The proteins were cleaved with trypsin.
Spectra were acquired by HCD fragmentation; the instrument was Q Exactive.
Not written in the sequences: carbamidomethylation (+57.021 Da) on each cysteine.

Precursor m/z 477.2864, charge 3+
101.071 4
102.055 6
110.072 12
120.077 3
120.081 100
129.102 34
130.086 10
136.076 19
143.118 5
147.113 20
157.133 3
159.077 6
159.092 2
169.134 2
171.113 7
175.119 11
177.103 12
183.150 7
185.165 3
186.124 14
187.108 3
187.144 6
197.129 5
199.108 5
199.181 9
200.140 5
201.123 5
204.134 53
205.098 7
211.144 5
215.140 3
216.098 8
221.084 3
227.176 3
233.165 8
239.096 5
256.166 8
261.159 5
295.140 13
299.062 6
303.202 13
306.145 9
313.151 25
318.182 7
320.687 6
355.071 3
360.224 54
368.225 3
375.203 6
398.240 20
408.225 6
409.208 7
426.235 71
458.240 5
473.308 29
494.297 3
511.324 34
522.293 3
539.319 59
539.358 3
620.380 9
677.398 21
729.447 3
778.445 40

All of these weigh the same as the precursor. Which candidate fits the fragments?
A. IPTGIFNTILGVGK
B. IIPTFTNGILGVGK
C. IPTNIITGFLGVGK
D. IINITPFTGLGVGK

C (IPTNIITGFLGVGK). Matched b and y ion counts: 6 for A, 6 for B, 11 for C and 7 for D.

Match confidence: near certain
What each peak is:
147.113 → y1
204.134 → y2
303.202 → y3
360.224 → y4
473.308 → y5
620.380 → y6
677.398 → y7
778.445 → y8
211.144 → b2
426.235 → b4
539.319 → b5
129.102 → y1-H2O
130.086 → y1-NH3
186.124 → y2-H2O
187.108 → y2-NH3
494.297 → y10-NH3(2+)
408.225 → b4-H2O
409.208 → b4-NH3
522.293 → b5-NH3
183.150 → a2
398.240 → a4
511.324 → a5
143.118 → internal-LG-CO
159.077 → internal-TG
171.113 → internal-LG
177.103 → internal-GF-CO
187.144 → internal-IT-CO
197.129 → internal-IT-H2O
199.108 → internal-PT
199.181 → internal-II-CO
205.098 → internal-GF
215.140 → internal-IT
216.098 → internal-TN
227.176 → internal-II
233.165 → internal-FL-CO
261.159 → internal-FL
295.140 → internal-PTN-H2O
306.145 → internal-TGF
313.151 → internal-PTN
318.182 → internal-GFL
375.203 → internal-GFLG
120.081 → F immonium